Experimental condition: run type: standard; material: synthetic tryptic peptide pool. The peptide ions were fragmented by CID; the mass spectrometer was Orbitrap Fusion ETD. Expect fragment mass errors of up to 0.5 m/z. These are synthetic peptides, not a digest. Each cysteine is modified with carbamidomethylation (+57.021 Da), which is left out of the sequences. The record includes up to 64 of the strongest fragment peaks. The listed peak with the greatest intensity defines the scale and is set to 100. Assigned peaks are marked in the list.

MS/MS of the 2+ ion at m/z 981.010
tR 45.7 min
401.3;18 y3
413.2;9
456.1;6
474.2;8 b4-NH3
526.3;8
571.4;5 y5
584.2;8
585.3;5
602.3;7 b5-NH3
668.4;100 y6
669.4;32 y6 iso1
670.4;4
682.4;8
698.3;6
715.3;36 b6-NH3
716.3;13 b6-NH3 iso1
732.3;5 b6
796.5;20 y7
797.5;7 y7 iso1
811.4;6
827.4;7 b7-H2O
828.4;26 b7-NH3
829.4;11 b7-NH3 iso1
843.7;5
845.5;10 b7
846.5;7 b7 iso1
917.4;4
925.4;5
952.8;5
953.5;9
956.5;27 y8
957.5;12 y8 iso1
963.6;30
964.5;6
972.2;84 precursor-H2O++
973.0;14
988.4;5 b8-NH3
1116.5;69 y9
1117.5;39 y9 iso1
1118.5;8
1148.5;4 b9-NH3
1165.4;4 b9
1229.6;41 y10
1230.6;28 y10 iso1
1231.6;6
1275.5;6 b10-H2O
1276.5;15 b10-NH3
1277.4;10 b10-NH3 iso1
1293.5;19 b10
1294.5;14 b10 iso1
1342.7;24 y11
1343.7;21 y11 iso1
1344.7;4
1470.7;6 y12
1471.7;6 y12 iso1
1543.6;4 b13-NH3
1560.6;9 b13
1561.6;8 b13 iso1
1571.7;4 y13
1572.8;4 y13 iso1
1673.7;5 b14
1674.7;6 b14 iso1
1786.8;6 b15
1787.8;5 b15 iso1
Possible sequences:
* QFNTQLLCCQPGLIIR [0.99]
Cleavages seen: 12 of 15
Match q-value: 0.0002
Neutral mass: 1960.005 Da